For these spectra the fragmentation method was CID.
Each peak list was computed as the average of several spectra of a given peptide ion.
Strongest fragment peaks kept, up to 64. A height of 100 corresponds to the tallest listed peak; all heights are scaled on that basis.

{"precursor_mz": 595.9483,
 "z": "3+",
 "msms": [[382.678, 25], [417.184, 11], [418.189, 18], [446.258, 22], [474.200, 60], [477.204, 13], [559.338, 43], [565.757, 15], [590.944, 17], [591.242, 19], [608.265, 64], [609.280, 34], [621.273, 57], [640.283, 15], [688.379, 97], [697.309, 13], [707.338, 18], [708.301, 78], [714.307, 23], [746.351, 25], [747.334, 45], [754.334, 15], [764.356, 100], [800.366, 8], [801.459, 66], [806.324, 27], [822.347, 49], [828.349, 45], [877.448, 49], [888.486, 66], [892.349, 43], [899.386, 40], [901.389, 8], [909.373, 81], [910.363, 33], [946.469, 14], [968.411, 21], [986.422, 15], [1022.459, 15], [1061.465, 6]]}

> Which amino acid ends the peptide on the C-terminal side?
The residue is histidine (H).

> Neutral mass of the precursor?
Computed: 1784.823 Da. Method: (m/z − 1.00728) × 3.

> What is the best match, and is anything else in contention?
QHEVNVGISNSFGFGGH (0.99)

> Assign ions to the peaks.
382.678 = b7++, 417.184 = y4, 474.200 = y5, 477.204 = b4-NH3, 591.242 = b5-NH3, 608.265 = b5, 621.273 = y6, 707.338 = b6, 708.301 = y7, 746.351 = b7-H2O, 747.334 = b7-NH3, 764.356 = b7, 822.347 = y8, 877.448 = b8, 892.349 = y9-NH3, 909.373 = y9, 910.363 = y9 M+1, 946.469 = b9-H2O, 1022.459 = y10, 1061.465 = b10-NH3

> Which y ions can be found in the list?
y4, y5, y6, y7, y8, y9 and y10.